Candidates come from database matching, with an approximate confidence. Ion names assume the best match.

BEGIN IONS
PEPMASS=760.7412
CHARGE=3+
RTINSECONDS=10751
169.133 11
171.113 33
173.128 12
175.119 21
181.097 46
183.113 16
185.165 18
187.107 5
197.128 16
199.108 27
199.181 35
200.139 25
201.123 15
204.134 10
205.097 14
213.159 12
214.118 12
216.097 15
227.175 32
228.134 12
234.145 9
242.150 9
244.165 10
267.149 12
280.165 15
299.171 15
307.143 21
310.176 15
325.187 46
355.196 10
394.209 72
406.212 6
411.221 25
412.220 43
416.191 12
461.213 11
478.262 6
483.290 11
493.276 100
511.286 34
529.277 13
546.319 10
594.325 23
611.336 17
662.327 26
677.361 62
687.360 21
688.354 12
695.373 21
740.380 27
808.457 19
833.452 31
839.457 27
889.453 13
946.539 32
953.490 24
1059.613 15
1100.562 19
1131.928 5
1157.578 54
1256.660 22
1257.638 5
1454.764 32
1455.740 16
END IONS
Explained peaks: [(310.176, "y2"), (411.221, "y3"), (611.336, "y5"), (740.380, "y6"), (839.457, "y7"), (953.490, "y8"), (1100.562, "y9"), (1157.578, "y10"), (1256.660, "y11"), (1454.764, "y13"), (197.128, "b2"), (325.187, "b3"), (412.220, "b4"), (511.286, "b5"), (394.209, "b4-H2O"), (493.276, "b5-H2O"), (594.325, "b6-H2O"), (695.373, "b7-H2O"), (808.457, "b8-H2O"), (169.133, "a2"), (483.290, "a5"), (171.113, "int PT-CO"), (173.128, "int VT-CO"), (181.097, "int PT-H2O"), (183.113, "int VT-H2O"), (187.107, "int SV"), (199.108, "int PT"), (201.123, "int VT"), (205.097, "int GF"), (214.118, "int NV"), (216.097, "int QS"), (355.196, "int PTVG")]
Sequences that fit: {"[+26.0157]-LGQSVTTIPTVGFNVETVTYK": "90%"}
Modified residues: an acetaldehyde adduct on the N-terminus
Error: -1.4 ppm
Bond coverage: 14 of 20
Neutral mass: 2279.202 Da
Order not fixed by the main ion series: L1-G2, T6-I8, P9-T10, T17-V18, Y20-K21

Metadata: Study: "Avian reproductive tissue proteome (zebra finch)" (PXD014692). The sample comes from Taeniopygia guttata. The study characterises the germline-restricted chromosome (GRC) of the zebra finch and tests whether GRC-linked gene paralogs are translated. Testes from seven males and ovaries from two females were analysed by gel-fractionated shotgun proteomics, searching for peptides specific to GRC-linked versus autosomal paralogs. Recorded for this sample: run type: fraction series; extract: RIPA buffer protein extract, SDS-PAGE in-gel tryptic digest. For digestion, trypsin was used. The spectra come from Q Exactive, and fragmentation was by HCD.